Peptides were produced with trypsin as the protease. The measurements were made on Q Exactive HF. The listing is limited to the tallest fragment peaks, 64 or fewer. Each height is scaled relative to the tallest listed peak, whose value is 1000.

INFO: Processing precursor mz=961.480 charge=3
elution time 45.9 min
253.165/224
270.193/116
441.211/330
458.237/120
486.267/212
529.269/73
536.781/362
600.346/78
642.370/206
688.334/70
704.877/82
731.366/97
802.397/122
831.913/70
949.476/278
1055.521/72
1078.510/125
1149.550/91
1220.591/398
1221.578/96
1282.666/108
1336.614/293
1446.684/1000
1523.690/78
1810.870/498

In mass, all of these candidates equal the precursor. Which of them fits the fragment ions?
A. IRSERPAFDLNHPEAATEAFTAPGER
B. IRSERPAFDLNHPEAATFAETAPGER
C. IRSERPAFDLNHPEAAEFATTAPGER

Best fit: C

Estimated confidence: 0.99
Peak annotations:
y4: 458.237
y5: 529.269
y7: 731.366
y8: 802.397
y9: 949.476
y10: 1078.510
y11: 1149.550
y12: 1220.591
y14: 1446.684
y17: 1810.870
b2: 270.193
b4: 486.267
b5: 642.370
b9^2: 536.781
b14^2: 831.913
y4-NH3: 441.211
b2-NH3: 253.165
b9-NH3: 1055.521
b11-NH3: 1282.666